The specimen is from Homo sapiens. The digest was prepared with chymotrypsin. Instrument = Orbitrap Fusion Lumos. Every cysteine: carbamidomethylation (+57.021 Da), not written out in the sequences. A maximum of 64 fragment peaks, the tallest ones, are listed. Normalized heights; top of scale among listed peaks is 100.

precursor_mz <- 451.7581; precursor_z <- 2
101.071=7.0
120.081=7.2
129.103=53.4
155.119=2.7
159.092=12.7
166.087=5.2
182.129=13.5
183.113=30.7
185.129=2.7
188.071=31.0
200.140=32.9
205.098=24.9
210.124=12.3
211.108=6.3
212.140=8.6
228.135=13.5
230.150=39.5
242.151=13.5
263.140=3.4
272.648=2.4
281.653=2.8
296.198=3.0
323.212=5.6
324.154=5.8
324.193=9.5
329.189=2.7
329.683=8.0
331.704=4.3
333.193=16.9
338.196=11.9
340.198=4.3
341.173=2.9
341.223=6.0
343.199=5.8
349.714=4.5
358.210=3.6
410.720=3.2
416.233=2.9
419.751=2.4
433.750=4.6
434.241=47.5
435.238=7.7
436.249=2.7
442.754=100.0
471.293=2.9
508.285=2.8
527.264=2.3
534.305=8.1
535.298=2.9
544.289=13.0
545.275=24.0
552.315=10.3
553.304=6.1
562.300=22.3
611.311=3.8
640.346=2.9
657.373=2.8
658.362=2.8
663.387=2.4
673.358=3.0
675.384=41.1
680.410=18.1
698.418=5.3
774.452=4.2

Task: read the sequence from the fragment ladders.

In neutral form, the 2+ precursor at m/z 451.7581 has a mass of 901.502 Da.

y series | from C-terminus | start H2O + H+ (19.018):
y1 205.098: +186.080 = W
y2 333.193: +128.095 = K
y3 434.241: +101.048 = T
y4 562.300: +128.059 = Q
y5 675.384: +113.084 = L/I
y6 774.452: +99.068 = V
Subtracting the last y ion from MH+: 128.06 = Q

b fragments, read from the N-terminus, starting with one proton (1.007):
b2 228.135: +227.128 = perhaps A + R, or L/I + N, or Q + V (order unknown)
b3 341.223: +113.088 = L/I
b(n) 698.418: +357.195 = residues not identified by this step
From: last b ion; to: whole peptide (MH+ - H2O); difference: 186.08 = W

The spectrum matches QVLQTKW, whose calculated mass is 901.502 Da. The mass differences alone cannot distinguish L from I.

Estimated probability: 0.99
Annotated peaks: y1 205.098, y2 333.193, y3 434.241, y4 562.300, y4++ 281.653, y5 675.384, y5++ 338.196, y6 774.452, b2 228.135, b3 341.223, b6 698.418, b6++ 349.714, y3-H2O 416.233, y4-H2O 544.289, y4-NH3 545.275, y4-H2O++ 272.648, y5-H2O 657.373, y5-NH3 658.362, y5-H2O++ 329.189, y5-NH3++ 329.683, b2-H2O 210.124, b2-NH3 211.108, b3-H2O 323.212, b3-NH3 324.193, b5-H2O 552.315, b5-NH3 553.304, b6-H2O 680.410, a1 101.071, a2 200.140, p-H2O++ 442.754, internal TK-H2O 212.140, internal TK 230.150, internal LQ 242.151, internal QTK-H2O 340.198, internal LQT 343.199, internal QTK 358.210, internal LQTK 471.293, W immonium 159.092